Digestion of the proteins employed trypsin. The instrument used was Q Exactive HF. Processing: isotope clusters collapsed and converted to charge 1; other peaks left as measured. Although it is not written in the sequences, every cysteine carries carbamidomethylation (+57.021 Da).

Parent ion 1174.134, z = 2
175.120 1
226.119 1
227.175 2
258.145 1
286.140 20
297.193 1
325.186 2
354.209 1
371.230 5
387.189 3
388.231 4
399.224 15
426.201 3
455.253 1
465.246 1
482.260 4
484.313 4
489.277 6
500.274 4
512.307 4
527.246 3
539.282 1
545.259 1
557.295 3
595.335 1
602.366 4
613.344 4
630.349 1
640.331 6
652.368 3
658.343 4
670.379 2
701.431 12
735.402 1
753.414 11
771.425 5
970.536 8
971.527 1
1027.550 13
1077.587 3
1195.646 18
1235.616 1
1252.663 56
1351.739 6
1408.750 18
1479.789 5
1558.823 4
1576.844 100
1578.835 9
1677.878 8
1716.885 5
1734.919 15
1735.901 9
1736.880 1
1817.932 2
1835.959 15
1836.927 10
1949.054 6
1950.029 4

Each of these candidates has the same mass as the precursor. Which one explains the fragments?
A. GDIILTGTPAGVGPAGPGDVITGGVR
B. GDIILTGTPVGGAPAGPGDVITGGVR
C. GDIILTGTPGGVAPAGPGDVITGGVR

Answer: A
Matched b and y ions: 22 for A, 20 for B and 20 for C.

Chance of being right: 99%
Peak assignments: 175.120: y1+ | 226.119: internal PAG | 227.175: internal II | 258.145: a3+ | 286.140: b3+ | 325.186: internal PAGV | 371.230: a4+ | 388.231: y4+ | 399.224: b4+ | 482.260: internal PGDVI | 484.313: a5+ | 489.277: y5+ | 512.307: b5+ | 595.335: b6-H2O+ | 602.366: y6+ | 652.368: b7-H2O+ | 670.379: b7+ | 701.431: y7+ | 753.414: b8-H2O+ | 771.425: b8+ | 970.536: y10+ | 1027.550: y11+ | 1077.587: b12-H2O+ | 1195.646: y13+ | 1252.663: y14+ | 1351.739: y15+ | 1408.750: y16+ | 1479.789: y17+ | 1558.823: y18-H2O+ | 1576.844: y18+ | 1677.878: y19+ | 1716.885: y20-H2O+ | 1734.919: y20+ | 1817.932: y21-H2O+ | 1835.959: y21+ | 1949.054: y22+